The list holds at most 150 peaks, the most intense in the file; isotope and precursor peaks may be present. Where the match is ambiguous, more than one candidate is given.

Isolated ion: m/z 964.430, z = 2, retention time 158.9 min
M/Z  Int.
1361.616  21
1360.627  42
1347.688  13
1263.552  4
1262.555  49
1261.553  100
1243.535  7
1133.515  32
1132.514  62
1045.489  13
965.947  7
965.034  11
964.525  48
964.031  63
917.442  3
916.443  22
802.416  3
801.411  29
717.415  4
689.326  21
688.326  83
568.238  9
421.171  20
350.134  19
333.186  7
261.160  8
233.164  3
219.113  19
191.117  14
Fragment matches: 333.186 y3 +SAR, 688.326 y6 +PEE, 801.411 y7 +L, 916.443 y8 +D, 1045.489 y9 +E, 1132.514 y10 +S, 1261.553 y11 +E, 1360.627 y12 +V, 219.113 b2 +AF, 421.171 b4 +SD, 568.238 b5 +F, 1243.535 y11-H2O, 191.117 a2, 350.134 internal FSD, 689.326 y6+i, 802.416 y7+i, 917.442 y8+i, 1133.515 y10+i, 1262.555 y11+i, 1263.552 y11+2i
Putative IDs:
1. AFSDFVESEDLPEESAR (99%)
PTMs: none | Elemental formula: C83H122N20O33 | Matched intensity: 76% | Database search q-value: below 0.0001 | Source protein: Nucleoid-associated protein PP_0973 (PP_0973, Q88P80) | Position in protein: 207-223 | Precursor neutral mass: 1926.845 Da

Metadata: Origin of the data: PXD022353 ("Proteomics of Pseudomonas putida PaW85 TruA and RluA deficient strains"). The sample analysed here came from Pseudomonas putida KT2440. Recorded for this sample: strain: PaW85 (KT2440 isogenic); material: whole cells; genotype: truA deletion; medium: M9 glucose + casamino acids; time: mid-log phase. Proteins were subjected to digestion with trypsin. Data acquired on LTQ Orbitrap XL.